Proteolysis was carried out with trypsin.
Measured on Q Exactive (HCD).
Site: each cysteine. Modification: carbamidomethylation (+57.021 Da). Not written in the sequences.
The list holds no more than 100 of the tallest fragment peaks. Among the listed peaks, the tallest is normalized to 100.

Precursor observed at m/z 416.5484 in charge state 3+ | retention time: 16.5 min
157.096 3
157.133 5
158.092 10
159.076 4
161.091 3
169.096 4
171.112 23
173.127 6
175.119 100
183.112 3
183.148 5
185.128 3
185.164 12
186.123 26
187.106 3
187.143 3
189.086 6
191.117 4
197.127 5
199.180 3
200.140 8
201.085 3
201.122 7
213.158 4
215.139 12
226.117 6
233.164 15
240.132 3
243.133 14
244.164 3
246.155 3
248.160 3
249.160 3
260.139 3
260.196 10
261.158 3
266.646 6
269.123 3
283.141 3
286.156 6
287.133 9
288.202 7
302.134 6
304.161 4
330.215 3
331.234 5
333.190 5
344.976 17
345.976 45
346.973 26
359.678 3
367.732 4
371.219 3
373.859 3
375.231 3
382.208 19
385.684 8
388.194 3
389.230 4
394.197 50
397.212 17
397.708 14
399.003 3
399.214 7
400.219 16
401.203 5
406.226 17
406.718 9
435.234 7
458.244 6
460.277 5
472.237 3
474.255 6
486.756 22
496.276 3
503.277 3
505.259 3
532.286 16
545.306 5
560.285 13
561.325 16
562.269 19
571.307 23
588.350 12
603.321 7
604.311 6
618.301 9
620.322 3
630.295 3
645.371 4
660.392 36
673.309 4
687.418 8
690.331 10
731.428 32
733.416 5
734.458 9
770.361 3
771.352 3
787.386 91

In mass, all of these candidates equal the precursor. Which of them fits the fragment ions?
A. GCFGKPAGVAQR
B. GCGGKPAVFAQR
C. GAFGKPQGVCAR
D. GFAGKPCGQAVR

Select C (GAFGKPQGVCAR). The matched b and y ions number 1 for A, 1 for B, 10 for C and 6 for D.

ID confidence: very high
Fragment ions:
175.119  y1 +R
246.155  y2 +A
505.259  y4 +VC
562.269  y5 +G
690.331  y6 +Q
787.386  y7 +P
394.197  y7^2+
458.244  y8^2+ +K
486.756  y9^2+ +G
560.285  y10^2+ +F
373.859  y10^3+
158.092  y1-NH3
673.309  y6-NH3
770.361  y7-NH3
385.684  y7-NH3^2+
283.141  internal-PQG
333.190  internal-FGK
382.208  internal-PQGV